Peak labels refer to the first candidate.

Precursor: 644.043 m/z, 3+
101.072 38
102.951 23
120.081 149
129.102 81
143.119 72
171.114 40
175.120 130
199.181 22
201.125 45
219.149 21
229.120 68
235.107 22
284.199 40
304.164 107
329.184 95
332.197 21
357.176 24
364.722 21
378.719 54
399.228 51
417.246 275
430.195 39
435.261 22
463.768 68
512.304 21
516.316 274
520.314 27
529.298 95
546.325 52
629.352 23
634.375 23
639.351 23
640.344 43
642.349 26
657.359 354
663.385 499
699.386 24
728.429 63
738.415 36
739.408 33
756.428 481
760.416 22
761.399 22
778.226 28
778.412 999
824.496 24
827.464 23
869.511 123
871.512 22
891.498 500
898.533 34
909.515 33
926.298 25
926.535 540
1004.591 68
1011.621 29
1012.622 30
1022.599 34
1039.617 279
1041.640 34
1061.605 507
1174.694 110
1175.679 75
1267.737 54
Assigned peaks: y1 (175.12) | y2 (304.16) | y3 (417.25) | y4 (516.32) | y5 (663.39) | y5²⁺ (332.20) | y6 (778.41) | y7 (891.50) | y8 (1004.59) | y9 (1061.61) | y10 (1174.69) | b5 (529.30) | b6 (657.36) | b6²⁺ (329.18) | b7 (756.43) | b7²⁺ (378.72) | b8 (869.51) | b8²⁺ (435.26) | b9 (926.54) | b9²⁺ (463.77) | b10 (1039.62) | b10²⁺ (520.31) | b12 (1267.74) | b12²⁺ (634.38) | b6-H2O (639.35) | b7-H2O (738.42) | b7-NH3 (739.41) | b9-NH3 (909.52) | b10-NH3 (1022.60) | b13-NH3²⁺ (699.39) | a7 (728.43) | a10 (1011.62) | int LG-CO (143.12) | int LG (171.11) | int VT (201.13) | int LD (229.12) | int LGL (284.20) | int EQV (357.18) | int GLLD (399.23) | int TAEQ (430.20) | imm. Q (101.07) | imm. F (120.08) | a10+i (1012.62)
Putative peptide: KVTAEQVLGLLDFVLER
Conf.: confident
Calculated monoisotopic mass: 1929.0935 Da; Explained intensity: 91%; Bond coverage: 12 of 16; Source protein: Nitrite/Sulfite reductase ferredoxin-like half domain-containing protein (SAMN02745219_00171, A0A1M6AK02); Order not fixed by the main ion series: K1-E5

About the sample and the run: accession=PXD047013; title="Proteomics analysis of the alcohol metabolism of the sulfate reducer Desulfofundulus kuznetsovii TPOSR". The specimen is from Desulfofundulus sp. TPOSR. The sample: strain: TPOSR (DSM 110707); genome: GCF_011393055.1; material: cells; treatment: lactate (20 mM) as electron donor; time: mid-exponential phase. The digest was prepared with trypsin. Fragmentation: HCD; instrument: Orbitrap Exploris 480.